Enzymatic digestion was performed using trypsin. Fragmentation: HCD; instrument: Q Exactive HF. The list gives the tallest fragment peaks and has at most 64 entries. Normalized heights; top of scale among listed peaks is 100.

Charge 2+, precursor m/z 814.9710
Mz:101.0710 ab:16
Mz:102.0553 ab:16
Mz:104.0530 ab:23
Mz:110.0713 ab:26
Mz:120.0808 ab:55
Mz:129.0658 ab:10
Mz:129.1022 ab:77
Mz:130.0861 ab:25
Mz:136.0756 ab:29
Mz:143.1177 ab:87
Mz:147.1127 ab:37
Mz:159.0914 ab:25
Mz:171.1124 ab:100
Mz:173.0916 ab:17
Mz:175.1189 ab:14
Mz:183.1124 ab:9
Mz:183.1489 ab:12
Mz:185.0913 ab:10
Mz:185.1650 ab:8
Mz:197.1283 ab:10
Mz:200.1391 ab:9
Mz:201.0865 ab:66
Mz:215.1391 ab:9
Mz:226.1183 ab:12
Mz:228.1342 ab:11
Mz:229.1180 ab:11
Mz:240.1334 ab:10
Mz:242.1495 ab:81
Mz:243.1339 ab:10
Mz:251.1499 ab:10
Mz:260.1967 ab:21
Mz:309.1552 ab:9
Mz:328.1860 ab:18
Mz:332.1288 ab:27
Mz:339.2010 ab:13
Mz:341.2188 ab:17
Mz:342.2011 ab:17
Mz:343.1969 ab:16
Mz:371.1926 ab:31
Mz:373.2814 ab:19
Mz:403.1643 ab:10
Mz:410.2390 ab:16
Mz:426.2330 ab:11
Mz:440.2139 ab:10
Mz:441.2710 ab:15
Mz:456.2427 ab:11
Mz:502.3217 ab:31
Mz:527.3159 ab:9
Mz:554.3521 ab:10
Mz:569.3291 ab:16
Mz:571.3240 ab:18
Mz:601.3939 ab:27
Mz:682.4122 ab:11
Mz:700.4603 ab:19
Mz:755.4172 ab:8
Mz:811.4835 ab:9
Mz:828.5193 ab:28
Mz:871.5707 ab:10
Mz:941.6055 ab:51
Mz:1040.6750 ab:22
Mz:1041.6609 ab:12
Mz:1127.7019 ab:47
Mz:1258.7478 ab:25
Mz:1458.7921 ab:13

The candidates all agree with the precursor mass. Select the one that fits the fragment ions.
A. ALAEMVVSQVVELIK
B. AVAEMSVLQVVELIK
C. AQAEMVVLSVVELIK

Answer: B
Matched b and y ion counts: 7 for A, 14 for B and 6 for C.

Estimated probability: 99%
Peak identities:
101.07  imm. Q
102.06  imm. E
104.05  imm. M
129.10  y1-H2O
130.09  y1-NH3
143.12  a2
147.11  y1
171.11  b2
173.09  internal AE-CO
200.14  internal QV-CO
201.09  internal AE
215.14  internal EL-CO
228.13  internal QV
229.12  internal VE
242.15  b3
243.13  internal EL
260.20  y2
328.19  internal VVE
332.13  internal AEM
341.22  internal VLQ
342.20  internal VEL
343.20  a4
371.19  b4
373.28  y3
441.27  internal VVEL
456.24  internal QVVE
502.32  y4
601.39  y5
700.46  y6
811.48  y7-NH3
828.52  y7
941.61  y8
1040.68  y9
1127.70  y10
1258.75  y11